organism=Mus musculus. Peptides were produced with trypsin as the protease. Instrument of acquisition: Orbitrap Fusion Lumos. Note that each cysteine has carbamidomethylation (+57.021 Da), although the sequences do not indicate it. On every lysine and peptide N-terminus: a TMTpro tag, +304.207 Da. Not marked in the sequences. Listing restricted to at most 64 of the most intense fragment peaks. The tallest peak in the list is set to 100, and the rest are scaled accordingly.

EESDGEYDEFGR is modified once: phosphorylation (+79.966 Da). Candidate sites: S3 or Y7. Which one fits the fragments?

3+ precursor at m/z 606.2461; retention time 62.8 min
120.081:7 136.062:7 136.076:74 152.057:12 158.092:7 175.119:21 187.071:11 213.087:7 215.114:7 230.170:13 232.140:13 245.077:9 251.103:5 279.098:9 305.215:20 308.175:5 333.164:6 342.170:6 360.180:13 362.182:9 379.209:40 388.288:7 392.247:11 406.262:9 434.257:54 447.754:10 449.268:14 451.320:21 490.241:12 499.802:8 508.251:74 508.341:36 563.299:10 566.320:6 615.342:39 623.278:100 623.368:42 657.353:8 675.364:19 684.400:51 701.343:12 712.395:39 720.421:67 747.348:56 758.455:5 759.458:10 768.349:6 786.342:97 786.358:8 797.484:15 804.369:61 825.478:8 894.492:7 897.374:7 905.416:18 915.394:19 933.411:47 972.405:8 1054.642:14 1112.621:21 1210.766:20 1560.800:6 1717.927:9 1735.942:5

The position is S3, as in EES(+79.97)DGEYDEFGR. On the basis of y6 at 786.342 and y8 at 972.405, the site that fits is S3, not Y7.

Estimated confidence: 99%
Explained peaks:
imm(F) 120.081
imm(Y) 136.076
y1-NH3 158.092
y1 175.119
int. GE 187.071
y2-NH3 215.114
y2 232.140
int. DE 245.077
int. YD-CO 251.103
int. YD 279.098
whole tag 305.215
y3-NH3 362.182
y3 379.209
a1 406.262
b1 434.257
y4-H2O 490.241
y4 508.251
b2 563.299
y5 623.278
b4-H3PO4 747.348
y6 786.342
b5-H3PO4 804.369
y7-H2O 897.374
b6-H3PO4 933.411
y8 972.405